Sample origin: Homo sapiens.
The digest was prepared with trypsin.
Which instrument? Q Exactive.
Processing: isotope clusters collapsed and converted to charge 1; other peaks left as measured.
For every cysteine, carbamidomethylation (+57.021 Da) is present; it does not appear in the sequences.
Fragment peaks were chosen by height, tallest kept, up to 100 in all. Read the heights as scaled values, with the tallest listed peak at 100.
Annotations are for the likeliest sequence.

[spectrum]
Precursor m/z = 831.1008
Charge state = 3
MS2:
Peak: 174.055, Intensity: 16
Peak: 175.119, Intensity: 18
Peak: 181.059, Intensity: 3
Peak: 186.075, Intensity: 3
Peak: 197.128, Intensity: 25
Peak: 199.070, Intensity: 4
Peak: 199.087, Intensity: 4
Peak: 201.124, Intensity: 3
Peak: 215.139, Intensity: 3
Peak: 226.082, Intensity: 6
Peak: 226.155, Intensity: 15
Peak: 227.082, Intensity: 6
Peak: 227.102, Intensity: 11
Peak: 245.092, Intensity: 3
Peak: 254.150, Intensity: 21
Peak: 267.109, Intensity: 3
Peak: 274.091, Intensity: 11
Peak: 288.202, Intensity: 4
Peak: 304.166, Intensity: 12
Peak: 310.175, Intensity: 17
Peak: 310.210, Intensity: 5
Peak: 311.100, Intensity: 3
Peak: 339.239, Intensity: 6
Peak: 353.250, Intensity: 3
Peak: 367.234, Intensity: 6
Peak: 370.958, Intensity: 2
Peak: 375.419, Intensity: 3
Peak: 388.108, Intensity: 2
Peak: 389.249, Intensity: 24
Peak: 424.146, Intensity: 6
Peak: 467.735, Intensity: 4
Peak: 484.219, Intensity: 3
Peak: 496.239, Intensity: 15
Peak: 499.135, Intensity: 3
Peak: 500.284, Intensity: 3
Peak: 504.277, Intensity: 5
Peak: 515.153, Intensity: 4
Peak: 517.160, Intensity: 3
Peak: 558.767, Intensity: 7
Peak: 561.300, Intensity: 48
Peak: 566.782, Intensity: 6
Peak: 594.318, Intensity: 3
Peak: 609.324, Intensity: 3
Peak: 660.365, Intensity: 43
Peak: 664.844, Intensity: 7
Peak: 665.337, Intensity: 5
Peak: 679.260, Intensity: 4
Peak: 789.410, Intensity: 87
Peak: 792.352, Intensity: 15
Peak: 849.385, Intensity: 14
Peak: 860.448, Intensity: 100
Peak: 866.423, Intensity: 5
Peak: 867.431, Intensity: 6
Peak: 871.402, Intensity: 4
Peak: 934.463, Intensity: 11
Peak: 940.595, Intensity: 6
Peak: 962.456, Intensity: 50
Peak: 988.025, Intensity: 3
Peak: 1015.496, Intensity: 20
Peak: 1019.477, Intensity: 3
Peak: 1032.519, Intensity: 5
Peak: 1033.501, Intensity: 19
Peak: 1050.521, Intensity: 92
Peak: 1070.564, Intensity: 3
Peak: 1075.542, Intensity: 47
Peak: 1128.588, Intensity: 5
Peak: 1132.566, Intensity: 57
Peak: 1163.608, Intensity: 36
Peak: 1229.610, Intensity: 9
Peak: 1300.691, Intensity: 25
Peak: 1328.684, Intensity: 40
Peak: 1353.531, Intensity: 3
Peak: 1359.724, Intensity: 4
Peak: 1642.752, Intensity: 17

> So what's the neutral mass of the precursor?
Subtract 1.00728 from the m/z and multiply the result by 3: 2490.281 Da.

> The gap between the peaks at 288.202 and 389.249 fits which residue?
Measured gap 101.047 versus residue mass 101.048: a match to threonine (T).

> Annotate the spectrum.
y1 +R	175.119
y2 +I	288.202
y3 +T	389.249
y4 +D	504.277
y5 +G	561.300
y6 +V	660.365
y7 +E	789.410
y8 +A	860.448
y9 +W[Trp->Kynurenin]	1050.521
y10 +I	1163.608
y12 +PV	1359.724
b6	679.260
b7 +L	792.352
b9 +GI	962.456
b10 +L	1075.542
b11 +G	1132.566
b11++	566.782
b12 +P	1229.610
b13 +V	1328.684
b13++	664.844
y9-H2O	1032.519
y9-NH3	1033.501
a9	934.463
a13	1300.691
int PV	197.128
int TI	215.139
int PE	227.102
int GPV	254.150
int EH	267.109
int IW[Trp->Kynurenin]	304.166
int PVI	310.210
int LGPV	367.234
int PVIW[Trp->Kynurenin]	500.284

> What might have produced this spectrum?
* GPEEEHLGILGPVIW[Trp->Kynurenin]AEVGDTIR (90%)

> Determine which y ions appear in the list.
y1, y2, y3, y4, y5, y6, y7, y8, y9, y10 and y12.

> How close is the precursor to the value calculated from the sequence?
From the calculated m/z, 831.0991, an error of +2.1 ppm follows.